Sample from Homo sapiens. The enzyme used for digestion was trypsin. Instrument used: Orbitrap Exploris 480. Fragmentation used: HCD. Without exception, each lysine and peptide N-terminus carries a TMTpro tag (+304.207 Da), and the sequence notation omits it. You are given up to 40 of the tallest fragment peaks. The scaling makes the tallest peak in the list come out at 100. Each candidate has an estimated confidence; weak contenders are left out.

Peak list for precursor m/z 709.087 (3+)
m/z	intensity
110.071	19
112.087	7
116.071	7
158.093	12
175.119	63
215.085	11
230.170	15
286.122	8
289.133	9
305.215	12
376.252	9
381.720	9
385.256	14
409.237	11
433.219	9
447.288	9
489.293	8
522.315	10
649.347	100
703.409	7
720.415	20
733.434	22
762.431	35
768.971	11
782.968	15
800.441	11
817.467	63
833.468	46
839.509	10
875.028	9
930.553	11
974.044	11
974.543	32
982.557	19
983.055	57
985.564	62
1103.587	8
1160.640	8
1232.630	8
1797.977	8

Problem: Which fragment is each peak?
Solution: {"112.087": "R-17 immonium", "158.093": "y1-17", "175.119": "y1", "289.133": "y2-17", "305.215": "intact tag", "703.409": "precursor-17(3+)", "733.434": "b7(2+)", "782.968": "b8(2+)", "839.509": "b9(2+)", "875.028": "b10(2+)", "974.543": "y9", "1103.587": "y10", "1232.630": "y11"}

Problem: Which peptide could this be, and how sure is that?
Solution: KREELSNVLAAMR
Chance of being right: 99%
Close rivals: nothing close